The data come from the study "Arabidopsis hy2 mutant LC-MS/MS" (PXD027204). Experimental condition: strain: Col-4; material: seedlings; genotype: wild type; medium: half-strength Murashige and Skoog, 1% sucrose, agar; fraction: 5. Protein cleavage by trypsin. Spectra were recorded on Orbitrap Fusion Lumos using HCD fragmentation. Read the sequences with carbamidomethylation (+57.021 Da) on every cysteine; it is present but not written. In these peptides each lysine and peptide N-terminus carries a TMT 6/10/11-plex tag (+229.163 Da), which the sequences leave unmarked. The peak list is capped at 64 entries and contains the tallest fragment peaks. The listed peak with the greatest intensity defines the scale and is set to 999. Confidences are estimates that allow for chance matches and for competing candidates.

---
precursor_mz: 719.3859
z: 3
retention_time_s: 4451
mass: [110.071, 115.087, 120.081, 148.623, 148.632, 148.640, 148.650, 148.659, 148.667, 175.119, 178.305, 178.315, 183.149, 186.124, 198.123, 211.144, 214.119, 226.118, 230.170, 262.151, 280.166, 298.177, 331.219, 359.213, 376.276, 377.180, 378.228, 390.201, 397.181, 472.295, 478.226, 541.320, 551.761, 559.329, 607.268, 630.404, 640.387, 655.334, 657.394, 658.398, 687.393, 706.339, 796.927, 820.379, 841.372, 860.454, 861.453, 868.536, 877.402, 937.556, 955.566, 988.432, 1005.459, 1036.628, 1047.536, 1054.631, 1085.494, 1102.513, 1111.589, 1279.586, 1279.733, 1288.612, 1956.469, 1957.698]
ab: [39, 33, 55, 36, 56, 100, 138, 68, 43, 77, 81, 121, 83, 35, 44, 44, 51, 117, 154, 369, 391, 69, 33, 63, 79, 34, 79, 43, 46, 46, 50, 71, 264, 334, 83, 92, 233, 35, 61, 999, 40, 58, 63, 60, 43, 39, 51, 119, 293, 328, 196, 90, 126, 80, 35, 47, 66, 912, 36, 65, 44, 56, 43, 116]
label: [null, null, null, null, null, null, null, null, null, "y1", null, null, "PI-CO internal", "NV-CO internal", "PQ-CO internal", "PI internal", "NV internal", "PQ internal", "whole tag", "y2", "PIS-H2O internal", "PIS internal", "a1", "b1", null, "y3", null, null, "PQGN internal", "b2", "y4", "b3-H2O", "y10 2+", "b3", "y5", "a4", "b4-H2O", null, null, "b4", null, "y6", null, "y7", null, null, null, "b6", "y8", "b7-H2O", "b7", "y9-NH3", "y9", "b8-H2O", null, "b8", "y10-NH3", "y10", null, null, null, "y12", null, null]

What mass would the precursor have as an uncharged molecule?
First m/z − 1.00728, then × 3: 2155.136 Da.

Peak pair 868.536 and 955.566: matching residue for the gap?
The interval measures 87.030 and matches serine (S), residue mass 87.032.

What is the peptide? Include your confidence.
ELSVPISVPQGNVETDSR
ID confidence: 0.99
Close rivals: nothing close

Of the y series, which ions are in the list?
y1, y2, y3, y4, y5, y6, y7, y8, y9, y10 and y12.

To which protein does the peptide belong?
Zinc finger CCCH domain-containing protein 67 (At5g63260, Q5RJC5), residues 59 to 76; it is shared, with other genes numbering 2.

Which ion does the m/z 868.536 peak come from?
mz=868.536; ion=b6; description=the first 6 residues (ELSVPI), charge 1+

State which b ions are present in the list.
b1, b2, b3, b4, b6, b7 and b8.